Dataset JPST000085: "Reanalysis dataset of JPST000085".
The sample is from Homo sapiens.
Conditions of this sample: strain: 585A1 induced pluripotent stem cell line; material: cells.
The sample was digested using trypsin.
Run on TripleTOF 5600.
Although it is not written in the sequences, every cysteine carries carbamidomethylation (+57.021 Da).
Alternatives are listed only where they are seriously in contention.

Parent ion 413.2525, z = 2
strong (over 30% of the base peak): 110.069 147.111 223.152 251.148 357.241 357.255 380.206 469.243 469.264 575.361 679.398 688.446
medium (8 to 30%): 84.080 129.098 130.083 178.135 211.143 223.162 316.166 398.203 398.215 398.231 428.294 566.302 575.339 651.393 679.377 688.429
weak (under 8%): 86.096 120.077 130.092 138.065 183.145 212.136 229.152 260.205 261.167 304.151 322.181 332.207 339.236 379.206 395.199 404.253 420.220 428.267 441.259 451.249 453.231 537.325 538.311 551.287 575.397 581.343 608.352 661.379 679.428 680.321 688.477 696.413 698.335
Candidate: HLFAPLK (very high, 99%)
Modified residues: none
Chemical formula: C41H64N10O8
Calculated monoisotopic mass: 824.4909 Da
Bonds covered: 6 of 6
What each peak is: b4 (469.264), b2 (251.148), y5 (575.361), a2 (223.152), y3 (357.255), b3-H2O (380.206), immonium H (110.069), y6 (688.446), b6 (679.398), y1 (147.111), b3 (398.215), y4 (428.294), b5 (566.302), immonium K-NH3 (84.080), internal FAP (316.166), b6-H2O (661.379), immonium L/I (86.096), precursor-H2O(2+) (404.253), b4-H2O (451.249)